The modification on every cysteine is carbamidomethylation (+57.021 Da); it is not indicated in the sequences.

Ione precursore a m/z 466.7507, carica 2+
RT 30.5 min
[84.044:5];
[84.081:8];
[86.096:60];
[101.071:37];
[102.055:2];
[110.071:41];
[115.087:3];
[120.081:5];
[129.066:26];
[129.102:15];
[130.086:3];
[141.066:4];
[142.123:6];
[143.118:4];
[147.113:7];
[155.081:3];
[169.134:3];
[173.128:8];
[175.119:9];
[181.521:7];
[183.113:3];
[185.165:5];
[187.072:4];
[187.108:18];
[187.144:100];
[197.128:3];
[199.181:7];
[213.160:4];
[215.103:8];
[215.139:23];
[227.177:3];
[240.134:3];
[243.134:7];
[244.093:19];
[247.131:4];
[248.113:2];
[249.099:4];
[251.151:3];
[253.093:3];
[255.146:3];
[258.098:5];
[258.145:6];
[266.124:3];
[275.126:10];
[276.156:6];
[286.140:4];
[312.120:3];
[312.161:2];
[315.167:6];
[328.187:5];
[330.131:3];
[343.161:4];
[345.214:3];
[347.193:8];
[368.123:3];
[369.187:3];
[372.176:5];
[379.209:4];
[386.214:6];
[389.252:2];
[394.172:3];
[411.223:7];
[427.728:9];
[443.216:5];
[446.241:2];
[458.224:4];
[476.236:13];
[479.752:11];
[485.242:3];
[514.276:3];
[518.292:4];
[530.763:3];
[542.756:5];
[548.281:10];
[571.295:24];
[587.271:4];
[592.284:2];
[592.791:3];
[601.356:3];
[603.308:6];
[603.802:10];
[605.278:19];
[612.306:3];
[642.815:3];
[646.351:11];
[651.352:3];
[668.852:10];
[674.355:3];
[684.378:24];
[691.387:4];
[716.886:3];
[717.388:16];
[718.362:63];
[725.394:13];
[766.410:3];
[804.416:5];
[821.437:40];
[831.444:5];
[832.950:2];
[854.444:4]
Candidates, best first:
* TLLEEAEK | secure, 99%
Error: +0.7 ppm
Cleavages seen: 7 of 7
Observed mass: 931.487 Da
Order taken from the database: none
Fragment ions: 187.144 a2; 718.362 y6; 86.096 immonium L/I; 215.139 b2; 605.278 y5; 129.102 y1-H2O; 476.236 y4; 84.081 immonium K-NH3; 347.193 y3; 147.113 y1; 276.156 y2; 258.145 y2-H2O; 84.044 immonium E-H2O; 831.444 y7; 372.176 int. LEE; 443.216 int. LEEA; 587.271 y5-H2O; 458.224 y4-H2O; 197.128 b2-H2O; 330.131 int. EEA; 312.120 int. EEA-H2O; 130.086 y1-NH3; 102.055 immonium E
Likely also present: LTVDDHAQETLR, 3+, precursor 466.57. Ions: 175.119 y1; 389.252 y3; 518.292 y4; 646.351 y5; 717.388 y6; 854.444 y7

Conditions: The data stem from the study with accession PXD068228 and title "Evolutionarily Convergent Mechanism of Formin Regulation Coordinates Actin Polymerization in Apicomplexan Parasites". This one is from Toxoplasma gondii ME49. Conditions of this sample: strain: ME49; extract: in-gel tryptic digest. Proteolysis was carried out with trypsin. Source instrument: Orbitrap Eclipse.